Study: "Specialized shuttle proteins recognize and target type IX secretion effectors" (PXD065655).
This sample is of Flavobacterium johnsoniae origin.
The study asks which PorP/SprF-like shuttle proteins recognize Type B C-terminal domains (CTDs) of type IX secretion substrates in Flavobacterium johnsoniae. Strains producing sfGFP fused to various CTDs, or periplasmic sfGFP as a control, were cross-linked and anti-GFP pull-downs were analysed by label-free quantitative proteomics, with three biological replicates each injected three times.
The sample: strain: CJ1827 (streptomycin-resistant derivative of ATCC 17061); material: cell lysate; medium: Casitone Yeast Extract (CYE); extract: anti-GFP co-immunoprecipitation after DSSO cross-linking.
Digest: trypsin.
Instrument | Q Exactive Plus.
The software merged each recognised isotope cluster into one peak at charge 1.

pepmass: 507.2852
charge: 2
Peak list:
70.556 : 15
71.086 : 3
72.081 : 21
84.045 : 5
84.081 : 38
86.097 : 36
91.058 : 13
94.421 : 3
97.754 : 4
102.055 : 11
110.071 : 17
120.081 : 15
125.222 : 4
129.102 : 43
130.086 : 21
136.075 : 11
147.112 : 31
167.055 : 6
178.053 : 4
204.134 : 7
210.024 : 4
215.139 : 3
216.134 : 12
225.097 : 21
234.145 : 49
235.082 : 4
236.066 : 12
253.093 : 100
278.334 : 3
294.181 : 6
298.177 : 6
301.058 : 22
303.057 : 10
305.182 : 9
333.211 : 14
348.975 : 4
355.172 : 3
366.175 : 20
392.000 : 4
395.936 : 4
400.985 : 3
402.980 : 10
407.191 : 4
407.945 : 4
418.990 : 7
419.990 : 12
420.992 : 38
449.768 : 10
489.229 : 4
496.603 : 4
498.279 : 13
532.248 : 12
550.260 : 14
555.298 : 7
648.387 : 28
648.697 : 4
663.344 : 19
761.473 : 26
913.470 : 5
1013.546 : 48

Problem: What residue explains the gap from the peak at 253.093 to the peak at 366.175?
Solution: The distance between the peaks is 113.082, which fits the residue mass of leucine or isoleucine (L/I), 113.084.

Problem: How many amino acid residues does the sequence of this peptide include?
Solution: 9 residues.

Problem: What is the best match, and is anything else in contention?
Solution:
#1 DHITTIVSK - confident

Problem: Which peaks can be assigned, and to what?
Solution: [(72.081, "imm(V)"), (84.081, "imm(K-NH3)"), (86.097, "imm(L/I)"), (110.071, "imm(H)"), (129.102, "y1-H2O"), (130.086, "y1-NH3"), (147.112, "y1"), (215.139, "y4-NH3 2+"), (216.134, "y2-H2O"), (225.097, "a2"), (234.145, "y2"), (235.082, "b2-H2O"), (253.093, "b2"), (333.211, "y3"), (366.175, "b3"), (449.768, "y8 2+"), (498.279, "prec-H2O 2+"), (550.260, "b5-H2O"), (648.387, "y6"), (663.344, "b6-H2O"), (761.473, "y7")]

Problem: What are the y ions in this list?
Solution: y1, y2, y3, y6, y7 and y8.

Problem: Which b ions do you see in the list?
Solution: b2 and b3.

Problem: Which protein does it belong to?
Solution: Beta-xylanase (SAMN05444388_12214, A0A1M5W1K5), residues 132 to 140.